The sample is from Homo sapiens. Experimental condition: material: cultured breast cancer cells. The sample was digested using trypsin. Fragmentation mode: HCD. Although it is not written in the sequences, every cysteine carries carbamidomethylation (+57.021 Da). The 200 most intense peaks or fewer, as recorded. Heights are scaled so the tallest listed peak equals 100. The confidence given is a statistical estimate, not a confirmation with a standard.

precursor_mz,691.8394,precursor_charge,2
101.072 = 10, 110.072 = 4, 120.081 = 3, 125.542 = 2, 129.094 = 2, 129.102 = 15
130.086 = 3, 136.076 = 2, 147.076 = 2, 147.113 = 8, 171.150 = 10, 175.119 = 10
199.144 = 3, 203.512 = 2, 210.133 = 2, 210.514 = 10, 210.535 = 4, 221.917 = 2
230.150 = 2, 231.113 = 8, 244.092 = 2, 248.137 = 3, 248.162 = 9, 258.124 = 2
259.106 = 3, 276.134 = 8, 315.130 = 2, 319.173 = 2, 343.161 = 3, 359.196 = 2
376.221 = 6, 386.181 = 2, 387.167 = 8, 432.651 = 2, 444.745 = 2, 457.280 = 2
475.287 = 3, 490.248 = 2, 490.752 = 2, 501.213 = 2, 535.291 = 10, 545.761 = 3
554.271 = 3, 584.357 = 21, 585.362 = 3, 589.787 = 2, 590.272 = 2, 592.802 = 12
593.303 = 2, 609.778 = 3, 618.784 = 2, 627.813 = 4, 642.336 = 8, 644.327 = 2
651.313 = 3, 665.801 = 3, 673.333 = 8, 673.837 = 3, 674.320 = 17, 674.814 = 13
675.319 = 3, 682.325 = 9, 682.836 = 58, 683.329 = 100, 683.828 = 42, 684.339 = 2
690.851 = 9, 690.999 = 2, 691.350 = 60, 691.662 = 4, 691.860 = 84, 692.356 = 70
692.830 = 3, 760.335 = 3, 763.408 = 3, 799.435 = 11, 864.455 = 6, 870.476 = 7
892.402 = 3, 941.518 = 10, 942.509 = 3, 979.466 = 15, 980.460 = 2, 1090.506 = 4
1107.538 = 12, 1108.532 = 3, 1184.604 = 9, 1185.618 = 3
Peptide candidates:
1) QFQDTCKVQTK: very strong
Modifications: only the fixed ones | Formula: C58H95N17O20S | Intensity explained: 41% | Protein match: Serine/threonine-protein kinase TAO3 (TAOK3, Q9H2K8) | Protein positions: 722-732
Peak assignments: a1 = 101.07; imm F = 120.08; y1-H2O = 129.10; y1-NH3 = 130.09; y1 = 147.11; y2-H2O = 230.15; internal-QD = 244.09; a2 = 248.14; y2 = 248.16; b2-H2O = 258.12; b2-NH3 = 259.11; b2 = 276.13; y3-NH3 = 359.20; y3 = 376.22; b3-H2O = 386.18; b3-NH3 = 387.17; y4-H2O = 457.28; y4 = 475.29; y8++ = 490.25; y8++ M+1 = 490.75; b4-H2O = 501.21; y9-NH3++ = 545.76; y9++ = 554.27; b10-H2O++ = 609.78; b10++ = 618.78; y10++ = 627.81; precursor-H2O++ = 682.84; precursor-NH3++ = 683.33; precursor-NH3++ M+1 = 683.83; y6 = 763.41; y7 = 864.46; y9-NH3 = 1090.51; y9 = 1107.54; y9 M+1 = 1108.53